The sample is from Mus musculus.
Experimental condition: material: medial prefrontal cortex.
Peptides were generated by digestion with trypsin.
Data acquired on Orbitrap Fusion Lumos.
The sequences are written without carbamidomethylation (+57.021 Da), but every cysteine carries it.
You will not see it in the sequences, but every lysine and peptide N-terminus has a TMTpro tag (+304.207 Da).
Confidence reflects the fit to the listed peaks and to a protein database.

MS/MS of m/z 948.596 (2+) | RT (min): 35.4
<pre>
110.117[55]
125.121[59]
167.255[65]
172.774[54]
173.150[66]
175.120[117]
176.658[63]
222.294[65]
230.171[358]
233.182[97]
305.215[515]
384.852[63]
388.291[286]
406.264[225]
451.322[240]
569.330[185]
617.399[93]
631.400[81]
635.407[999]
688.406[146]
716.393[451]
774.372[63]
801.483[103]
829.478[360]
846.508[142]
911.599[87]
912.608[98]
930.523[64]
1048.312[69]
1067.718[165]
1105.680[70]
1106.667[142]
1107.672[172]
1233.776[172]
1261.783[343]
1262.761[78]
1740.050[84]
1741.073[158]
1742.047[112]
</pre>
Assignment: TYFLKPSK (confidence 99%)
Modifications: only the fixed ones | Formula: C72[13C]21H149N13[15N]6O21 | Theoretical neutral mass: 1895.1702 Da | Matched intensity: 58% | Organism: Mus musculus | Measured neutral mass: 1895.177 Da | Stretches of unproven order: P6-S7
Peaks accounted for: 451.322 y1, 635.407 y3, 1067.718 y4, 406.264 b1, 569.330 b2, 716.393 b3, 829.478 b4, 1261.783 b5, 631.400 b5^2, 617.399 y3-18, 688.406 a3, 801.483 a4, 305.215 cleaved tag